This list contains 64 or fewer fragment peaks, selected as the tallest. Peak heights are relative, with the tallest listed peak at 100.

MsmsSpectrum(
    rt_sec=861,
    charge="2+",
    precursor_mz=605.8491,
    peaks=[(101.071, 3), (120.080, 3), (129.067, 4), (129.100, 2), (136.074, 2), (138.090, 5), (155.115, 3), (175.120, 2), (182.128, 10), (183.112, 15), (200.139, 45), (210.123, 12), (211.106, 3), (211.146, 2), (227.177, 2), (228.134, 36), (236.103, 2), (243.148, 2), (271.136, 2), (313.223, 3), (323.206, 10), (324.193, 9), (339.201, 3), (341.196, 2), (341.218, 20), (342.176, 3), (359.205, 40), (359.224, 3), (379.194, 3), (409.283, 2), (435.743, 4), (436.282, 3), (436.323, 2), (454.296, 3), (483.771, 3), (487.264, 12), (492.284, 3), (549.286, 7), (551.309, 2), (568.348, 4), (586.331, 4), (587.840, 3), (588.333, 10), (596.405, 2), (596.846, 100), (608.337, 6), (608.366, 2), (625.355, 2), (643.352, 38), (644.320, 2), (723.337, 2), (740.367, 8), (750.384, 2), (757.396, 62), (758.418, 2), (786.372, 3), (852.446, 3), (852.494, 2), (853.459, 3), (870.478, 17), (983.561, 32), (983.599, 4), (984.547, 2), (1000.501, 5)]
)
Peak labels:
175.120: y1+
359.205: y3+
487.264: y4+
586.331: y5+
643.352: y6+
757.396: y7+
870.478: y8+
435.743: y8++
983.561: y9+
492.284: y9++
228.134: b2+
341.218: b3+
454.296: b4+
568.348: b5+
852.494: b8+
341.196: y3-H2O+
342.176: y3-NH3+
740.367: y7-NH3+
853.459: y8-NH3+
483.771: y9-NH3++
210.123: b2-H2O+
211.106: b2-NH3+
323.206: b3-H2O+
324.193: b3-NH3+
608.337: b6-NH3+
101.071: a1+
200.139: a2+
313.223: a3+
596.846: precursor-H2O++
227.177: internal-LL
Rank 1: QVLLNGVQPSR, probability 99%
PTMs: none
Monoisotopic mass: 1209.6830 Da
Precursor mass error: +0.6 ppm
Bonds covered: 8 of 10
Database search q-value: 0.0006
Protein match: Complement C3 (C3, Q2UVX4)
Position in protein: 304-314
Organism: Bos taurus
Precursor neutral mass: 1209.684 Da

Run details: Origin (species): Homo sapiens. Recorded for this sample: strain: SH-SY5Y; material: culture medium (secretome); differentiation: retinoic acid and BDNF; treatment: none; medium: DMEM with 10% FBS; method: nanoLC ZenoTOF 7600 DDA. Cleaved with trypsin. Spectra were acquired by HCD fragmentation.